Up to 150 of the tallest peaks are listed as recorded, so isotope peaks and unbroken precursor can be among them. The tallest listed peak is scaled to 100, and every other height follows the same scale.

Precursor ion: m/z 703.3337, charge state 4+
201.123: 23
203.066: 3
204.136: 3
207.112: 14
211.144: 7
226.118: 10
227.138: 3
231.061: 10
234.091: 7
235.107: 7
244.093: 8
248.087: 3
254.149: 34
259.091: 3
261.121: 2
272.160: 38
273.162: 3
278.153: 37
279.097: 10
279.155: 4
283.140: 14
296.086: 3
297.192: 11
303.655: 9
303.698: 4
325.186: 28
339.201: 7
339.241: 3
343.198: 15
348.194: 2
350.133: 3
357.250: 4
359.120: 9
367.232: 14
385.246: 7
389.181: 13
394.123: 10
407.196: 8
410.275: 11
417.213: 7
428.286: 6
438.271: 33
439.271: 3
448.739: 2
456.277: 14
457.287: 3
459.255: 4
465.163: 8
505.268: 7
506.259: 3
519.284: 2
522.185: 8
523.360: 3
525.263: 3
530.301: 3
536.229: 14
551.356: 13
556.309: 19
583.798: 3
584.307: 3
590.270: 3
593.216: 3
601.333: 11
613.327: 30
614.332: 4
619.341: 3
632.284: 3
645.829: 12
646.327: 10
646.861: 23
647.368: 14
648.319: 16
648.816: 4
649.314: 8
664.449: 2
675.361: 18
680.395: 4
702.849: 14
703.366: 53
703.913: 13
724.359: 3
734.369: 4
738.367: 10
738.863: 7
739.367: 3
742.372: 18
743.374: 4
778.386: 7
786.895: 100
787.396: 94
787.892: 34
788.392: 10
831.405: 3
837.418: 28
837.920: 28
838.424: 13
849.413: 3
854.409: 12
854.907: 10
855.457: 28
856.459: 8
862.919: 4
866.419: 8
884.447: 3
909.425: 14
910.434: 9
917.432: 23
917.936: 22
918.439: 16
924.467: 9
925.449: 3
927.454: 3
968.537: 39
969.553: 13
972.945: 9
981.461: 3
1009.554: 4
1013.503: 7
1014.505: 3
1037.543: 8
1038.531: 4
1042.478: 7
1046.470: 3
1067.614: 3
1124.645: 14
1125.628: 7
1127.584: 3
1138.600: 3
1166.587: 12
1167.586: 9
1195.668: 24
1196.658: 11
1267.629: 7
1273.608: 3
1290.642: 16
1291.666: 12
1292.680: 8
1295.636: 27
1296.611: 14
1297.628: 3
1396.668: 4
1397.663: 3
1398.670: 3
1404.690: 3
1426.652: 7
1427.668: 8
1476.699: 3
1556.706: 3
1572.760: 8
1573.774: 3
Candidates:
#1 LASLAYDDQC(cam)TPANPRQPYIEEMK, 99%
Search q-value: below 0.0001
Protein match: Aldehyde-alcohol dehydrogenase (adhE, A0AAX1K2M4)
Residues: 859-882
Precursor neutral mass: 2809.306 Da
Residues the ladder does not order: L1-S3, P15-Q17, P18-Y19, M23-K24
Fragment assignments:
786.895 y13²⁺
787.396 y13²⁺+i
272.160 b3
278.153 y2
254.149 b3-H2O
787.892 y13²⁺+2i
438.271 b5-H2O
837.418 y14²⁺
837.920 y14²⁺+i
917.432 y15²⁺
917.936 y15²⁺+i
918.439 y15²⁺+2i
1290.642 y10
343.198 ASLA internal
536.229 y4
367.232 b4-H2O
283.140 PAN internal
456.277 b5
909.425 y7
389.181 y3-H2O
838.424 y14²⁺+2i
645.829 y10²⁺
601.333 b6-H2O
738.367 y12²⁺
394.123 YDD internal
646.327 y10²⁺+i
788.392 y13²⁺+3i
359.120 DDQ internal
910.434 y7+i
972.945 y16-NH3²⁺
522.185 YDDQ internal
1572.760 y13
407.196 y3
465.163 AYDD internal
649.314 y5
778.386 y13-NH3²⁺
385.246 b4
738.863 y12²⁺+i
428.286 a5
357.250 a4
279.155 y2+i
734.369 b7
619.341 b6
350.133 AYD internal
1573.774 y13+i
739.367 y12²⁺+2i
1273.608 y10-NH3
273.162 b3+i
439.271 b5-H2O+i
1404.690 y11
632.284 y5-NH3
981.461 y16²⁺
348.194 LAY internal
261.121 y2-NH3

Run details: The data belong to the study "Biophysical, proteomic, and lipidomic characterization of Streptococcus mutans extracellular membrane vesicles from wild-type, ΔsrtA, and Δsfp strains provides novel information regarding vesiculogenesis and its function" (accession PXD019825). Derived from Streptococcus mutans serotype C. Experimental condition: material: cytoplasmic membrane; medium: Terleckyj defined medium; genotype: wild type. The protease used was trypsin. The peptides were measured on Q Exactive HF.